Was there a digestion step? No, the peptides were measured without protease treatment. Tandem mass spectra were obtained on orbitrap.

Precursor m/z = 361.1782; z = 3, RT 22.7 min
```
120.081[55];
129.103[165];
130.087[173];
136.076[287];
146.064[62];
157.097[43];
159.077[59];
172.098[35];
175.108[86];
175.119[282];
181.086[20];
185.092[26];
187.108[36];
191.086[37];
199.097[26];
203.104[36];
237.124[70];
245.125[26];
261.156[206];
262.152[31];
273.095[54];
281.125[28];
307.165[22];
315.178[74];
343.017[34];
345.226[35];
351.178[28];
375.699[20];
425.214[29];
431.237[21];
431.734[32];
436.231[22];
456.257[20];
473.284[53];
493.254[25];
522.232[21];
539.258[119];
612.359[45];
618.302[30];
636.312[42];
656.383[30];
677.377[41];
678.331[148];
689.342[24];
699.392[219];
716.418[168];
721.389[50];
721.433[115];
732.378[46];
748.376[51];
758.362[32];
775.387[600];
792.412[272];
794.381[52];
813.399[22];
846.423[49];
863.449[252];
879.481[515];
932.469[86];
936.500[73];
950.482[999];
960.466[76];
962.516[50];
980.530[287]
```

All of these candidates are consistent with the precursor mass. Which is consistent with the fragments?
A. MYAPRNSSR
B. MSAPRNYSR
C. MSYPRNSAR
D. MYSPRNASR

B, peptide MSAPRNYSR.

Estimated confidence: 99%
Fragment ions:
m/z 950.482: y8
m/z 775.387: y6-NH3
m/z 136.076: Y immonium
m/z 175.119: y1
m/z 792.412: y6
m/z 863.449: y7
m/z 678.331: y5-NH3
m/z 539.258: y4
m/z 932.469: y8-H2O
m/z 159.077: int(SA)
m/z 846.423: y7-NH3
m/z 191.086: a2
m/z 262.152: y2
m/z 618.302: int(PRNYS)
m/z 425.214: y3
m/z 245.125: y2-NH3
m/z 522.232: y4-NH3